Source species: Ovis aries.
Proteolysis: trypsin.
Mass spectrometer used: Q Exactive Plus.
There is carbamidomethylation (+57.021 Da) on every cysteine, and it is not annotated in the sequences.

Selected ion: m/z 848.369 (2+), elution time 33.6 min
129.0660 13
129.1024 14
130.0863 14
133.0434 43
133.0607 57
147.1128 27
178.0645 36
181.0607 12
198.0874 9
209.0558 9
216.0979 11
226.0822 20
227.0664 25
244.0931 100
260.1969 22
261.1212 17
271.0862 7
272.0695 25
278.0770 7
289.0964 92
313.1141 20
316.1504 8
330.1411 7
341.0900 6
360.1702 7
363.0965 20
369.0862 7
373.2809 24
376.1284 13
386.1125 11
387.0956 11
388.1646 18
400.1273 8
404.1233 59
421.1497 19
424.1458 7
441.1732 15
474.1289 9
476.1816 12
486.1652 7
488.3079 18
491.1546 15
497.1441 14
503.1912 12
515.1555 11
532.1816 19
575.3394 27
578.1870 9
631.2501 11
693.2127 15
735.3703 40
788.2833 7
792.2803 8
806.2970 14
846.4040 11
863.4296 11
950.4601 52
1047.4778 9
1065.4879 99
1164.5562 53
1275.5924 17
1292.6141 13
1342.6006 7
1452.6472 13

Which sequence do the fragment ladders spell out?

In neutral form, the 2+ precursor at m/z 848.369 has a mass of 1694.723 Da.

From the C-terminus, the y series, with water plus one proton (19.018) as its origin:
y1 147.1128: +128.0950 = K
y2 260.1969: +113.0841 = L/I
y3 373.2809: +113.0840 = L/I
y4 488.3079: +115.0270 = D
y5 575.3394: +87.0315 = S
y6 735.3703: +160.0309 = C(+57.02)
y7 863.4296: +128.0593 = Q
y8 950.4601: +87.0305 = S
y9 1065.4879: +115.0278 = D
y10 1164.5562: +99.0683 = V
y11 1292.6141: +128.0579 = Q
y12 1452.6472: +160.0331 = C(+57.02)
Delta (MH+ - last y): 243.08 = perhaps D + Q, or E + N, or G + W (order unknown)

b series, read from the N-terminus, beginning at a proton (1.007):
b2 244.0931: +243.0858 = perhaps D + Q, or E + N, or G + W (order unknown)
b3 404.1233: +160.0302 = C(+57.02)
b4 532.1816: +128.0583 = Q
b5 631.2501: +99.0685 = V

Together the steps give [gap 243.0858]CQVDSQCSDLLK, with each open stretch written as its mass. L = Leu or Ile.

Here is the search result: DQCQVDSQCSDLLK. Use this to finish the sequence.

The gap of 243.0858 is DQ, calculated 243.086.
Whole peptide: calculated 1694.724 Da, measured 1694.723.

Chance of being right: 99%
Peak annotations: 244.0931 b2; 1065.4879 y9; 289.0964 int. QC; 404.1233 b3; 1164.5562 y10; 950.4601 y8; 133.0434 imm(C(cam)); 735.3703 y6; 147.1128 y1; 575.3394 y5; 227.0664 b2-NH3; 373.2809 y3; 260.1969 y2; 226.0822 b2-H2O; 363.0965 int. CSD; 532.1816 b4; 388.1646 int. CQV; 488.3079 y4; 1275.5924 y11-NH3; 491.1546 int. DSQC; 130.0863 y1-NH3; 129.1024 y1-H2O; 1452.6472 y12; 1292.6141 y11; 376.1284 a3; 503.1912 int. CQVD; 476.1816 int. CSDL; 863.4296 y7; 846.4040 y7-NH3; 386.1125 b3-H2O; 387.0956 b3-NH3; 515.1555 b4-NH3; 631.2501 b5; 216.0979 a2; 1047.4778 y9-H2O; 316.1504 int. SDL